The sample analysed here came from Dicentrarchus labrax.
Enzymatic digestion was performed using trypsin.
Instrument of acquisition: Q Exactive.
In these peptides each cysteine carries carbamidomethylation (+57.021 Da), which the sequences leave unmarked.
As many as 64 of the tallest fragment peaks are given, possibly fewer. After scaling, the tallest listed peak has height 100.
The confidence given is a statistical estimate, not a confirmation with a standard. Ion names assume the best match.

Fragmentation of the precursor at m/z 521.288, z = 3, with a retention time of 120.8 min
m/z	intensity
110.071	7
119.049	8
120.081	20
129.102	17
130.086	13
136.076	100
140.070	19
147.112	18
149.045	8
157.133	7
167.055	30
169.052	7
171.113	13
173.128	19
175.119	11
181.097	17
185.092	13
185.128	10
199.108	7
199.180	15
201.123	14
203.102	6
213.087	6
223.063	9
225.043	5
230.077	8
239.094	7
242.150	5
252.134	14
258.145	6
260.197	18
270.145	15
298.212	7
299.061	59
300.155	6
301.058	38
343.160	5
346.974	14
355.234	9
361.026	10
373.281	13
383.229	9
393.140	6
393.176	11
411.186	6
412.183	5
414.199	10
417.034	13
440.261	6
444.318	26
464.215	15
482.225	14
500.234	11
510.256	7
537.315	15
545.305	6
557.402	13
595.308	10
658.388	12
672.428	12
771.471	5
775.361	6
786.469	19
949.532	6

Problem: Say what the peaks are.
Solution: y_1 at 147.112 | y_2 at 260.197 | y_3 at 373.281 | y_4 at 444.318 | y_5 at 557.402 | y_6 at 672.428 | y_7 at 786.469 | y_8 at 949.532 | b_5 at 500.234 | y_1-H2O at 129.102 | y_1-NH3 at 130.086 | b_2-H2O at 213.087 | b_4-H2O at 411.186 | b_5-H2O at 482.225 | b_6-H2O at 595.308 | a_2 at 203.102 | a_3 at 300.155 | int(PTA-H2O) at 252.134 | int(PTA) at 270.145 | int(IAL) at 298.212 | int(NDI) at 343.160 | int(PTAL) at 383.229 | int(YND) at 393.140 | int(NDIA) at 414.199 | immonium Y at 136.076

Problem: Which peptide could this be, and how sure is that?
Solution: ETPTALYNDIALLK
Est. probability: 99%
Other contenders: -